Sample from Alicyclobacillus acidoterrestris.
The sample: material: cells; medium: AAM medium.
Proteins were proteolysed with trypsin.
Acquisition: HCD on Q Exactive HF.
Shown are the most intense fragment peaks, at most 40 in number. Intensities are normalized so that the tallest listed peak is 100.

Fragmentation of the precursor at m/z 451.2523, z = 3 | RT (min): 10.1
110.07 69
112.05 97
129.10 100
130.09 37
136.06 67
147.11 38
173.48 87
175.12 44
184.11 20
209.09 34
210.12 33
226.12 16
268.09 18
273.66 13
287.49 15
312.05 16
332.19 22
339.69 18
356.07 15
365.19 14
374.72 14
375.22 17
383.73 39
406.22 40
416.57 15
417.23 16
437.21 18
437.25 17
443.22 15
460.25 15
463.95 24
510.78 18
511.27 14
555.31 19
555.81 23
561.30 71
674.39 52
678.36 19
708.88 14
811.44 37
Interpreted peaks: 110.07: immonium H, 129.10: y1-H2O, 130.09: y1-NH3, 147.11: y1, 226.12: b2-NH3, 332.19: y4, 339.69: b6(2+), 365.19: int QVH, 406.22: y8(2+), 443.22: y5-NH3, 460.25: y5, 510.78: b9(2+), 511.27: y10-NH3(2+), 555.31: y11(2+), 555.81: y11(2+) iso1, 561.30: y6, 674.39: y7, 678.36: b6, 811.44: y8
Best hit: NKAQVHITQGGAK - 0.99
Modified residues: none
Chemical formula: C57H98N20O18
Share of listed intensity explained: 50%
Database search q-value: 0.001
Protein match: Glyceraldehyde-3-phosphate dehydrogenase (gap, T0BM94)
Residues: 104-116
Protein's organism: Alicyclobacillus acidoterrestris
Measured neutral mass: 1350.735 Da
Order not fixed by the main ion series: N1-K2, A3-V5, G10-A12